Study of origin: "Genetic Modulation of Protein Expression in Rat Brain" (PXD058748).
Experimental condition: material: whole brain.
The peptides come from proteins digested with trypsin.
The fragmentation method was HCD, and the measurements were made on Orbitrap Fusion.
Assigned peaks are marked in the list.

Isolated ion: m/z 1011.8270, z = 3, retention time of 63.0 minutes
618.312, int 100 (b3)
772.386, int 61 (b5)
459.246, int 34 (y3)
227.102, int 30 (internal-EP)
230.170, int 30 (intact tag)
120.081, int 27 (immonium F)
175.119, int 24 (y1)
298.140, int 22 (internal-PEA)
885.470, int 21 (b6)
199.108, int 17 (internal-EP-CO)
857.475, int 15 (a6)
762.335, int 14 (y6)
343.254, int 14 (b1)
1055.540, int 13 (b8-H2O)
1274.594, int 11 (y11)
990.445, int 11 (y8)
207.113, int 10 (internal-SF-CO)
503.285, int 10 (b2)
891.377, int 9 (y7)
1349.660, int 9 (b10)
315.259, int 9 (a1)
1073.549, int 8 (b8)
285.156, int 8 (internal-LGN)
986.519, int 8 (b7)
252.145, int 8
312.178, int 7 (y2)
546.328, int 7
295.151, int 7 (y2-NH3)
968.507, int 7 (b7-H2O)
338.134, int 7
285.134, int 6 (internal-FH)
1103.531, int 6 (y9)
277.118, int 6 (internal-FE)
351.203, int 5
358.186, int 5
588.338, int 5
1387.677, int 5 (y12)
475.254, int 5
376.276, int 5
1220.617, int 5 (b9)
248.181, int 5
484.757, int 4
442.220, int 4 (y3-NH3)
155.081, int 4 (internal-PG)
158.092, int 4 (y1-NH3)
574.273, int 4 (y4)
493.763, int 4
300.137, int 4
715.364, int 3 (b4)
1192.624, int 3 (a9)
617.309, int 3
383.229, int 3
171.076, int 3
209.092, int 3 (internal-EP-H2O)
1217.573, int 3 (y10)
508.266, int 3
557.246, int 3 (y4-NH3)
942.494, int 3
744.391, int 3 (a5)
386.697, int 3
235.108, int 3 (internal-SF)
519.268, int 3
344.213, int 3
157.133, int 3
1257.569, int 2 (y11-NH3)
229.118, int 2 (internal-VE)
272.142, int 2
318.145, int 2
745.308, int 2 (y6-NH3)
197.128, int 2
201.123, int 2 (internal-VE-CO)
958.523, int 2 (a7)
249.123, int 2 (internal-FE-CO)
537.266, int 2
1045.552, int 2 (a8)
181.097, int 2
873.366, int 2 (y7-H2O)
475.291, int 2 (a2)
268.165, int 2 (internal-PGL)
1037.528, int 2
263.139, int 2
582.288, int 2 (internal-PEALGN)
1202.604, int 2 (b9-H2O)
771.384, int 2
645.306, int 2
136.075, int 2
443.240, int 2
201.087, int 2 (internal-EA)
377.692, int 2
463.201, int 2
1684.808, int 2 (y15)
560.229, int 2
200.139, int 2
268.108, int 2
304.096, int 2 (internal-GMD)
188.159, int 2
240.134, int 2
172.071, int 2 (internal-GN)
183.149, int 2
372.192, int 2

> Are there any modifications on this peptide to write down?
Yes. Present: a TMT 6/10/11-plex tag on the N-terminus and carbamidomethylation on C2.

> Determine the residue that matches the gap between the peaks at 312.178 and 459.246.
Delta = 147.068; match: phenylalanine (F) (residue mass 147.068).

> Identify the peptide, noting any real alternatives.
[+229.1629]-IC[+57.0215]DPGLTSFEPEALGNLVEGMDFHR (confidence 0.99)

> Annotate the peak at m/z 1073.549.
The ion b8 accounts for m/z 1073.549: the first 8 residues (ICDPGLTS), charge 1+.

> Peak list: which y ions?
y1, y2, y3, y4, y6, y7, y8, y9, y10, y11, y12 and y15.

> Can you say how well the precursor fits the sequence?
The calculated m/z equals 1011.8264; accordingly, the error equals +0.6 ppm.